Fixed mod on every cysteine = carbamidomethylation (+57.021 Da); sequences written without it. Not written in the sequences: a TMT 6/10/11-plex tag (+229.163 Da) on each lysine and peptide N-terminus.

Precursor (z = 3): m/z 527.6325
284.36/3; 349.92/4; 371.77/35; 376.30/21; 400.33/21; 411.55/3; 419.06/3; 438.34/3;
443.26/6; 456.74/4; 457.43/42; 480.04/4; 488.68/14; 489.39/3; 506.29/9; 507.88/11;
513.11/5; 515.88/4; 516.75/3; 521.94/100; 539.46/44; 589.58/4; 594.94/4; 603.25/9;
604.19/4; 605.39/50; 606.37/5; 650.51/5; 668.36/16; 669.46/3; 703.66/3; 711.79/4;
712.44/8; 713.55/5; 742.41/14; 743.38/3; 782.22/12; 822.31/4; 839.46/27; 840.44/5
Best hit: YLVHGNEYK (0.99)
Modifications: only the fixed ones
Share of listed intensity explained: 60%
Bond coverage: 7 of 8
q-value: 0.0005
Neutral mass: 1579.876 Da
Fragment assignments: 605.39 b3 | 539.46 y2 | 457.43 b6++ | 371.77 b4++ | 839.46 y5 | 376.30 y1 | 400.33 b5++ | 668.36 y3 | 742.41 b4 | 488.68 y6++ | 603.25 b8++ | 506.29 b2 | 606.37 b3 iso1 | 840.44 y5 iso1 | 669.46 y3 iso1 | 743.38 b4 iso1

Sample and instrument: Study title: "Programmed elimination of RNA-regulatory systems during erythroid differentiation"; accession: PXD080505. Organisms in this study: Homo sapiens and Mus musculus. Recorded for this sample: material: sorted blood reticulocytes; method: TMT multiplexed, SPS-MS3 with FAIMS; fraction: BPRP fraction 11. Proteins were digested with trypsin. The fragments were produced by CID. Low-resolution MS/MS; allow 0.5 m/z on fragment masses.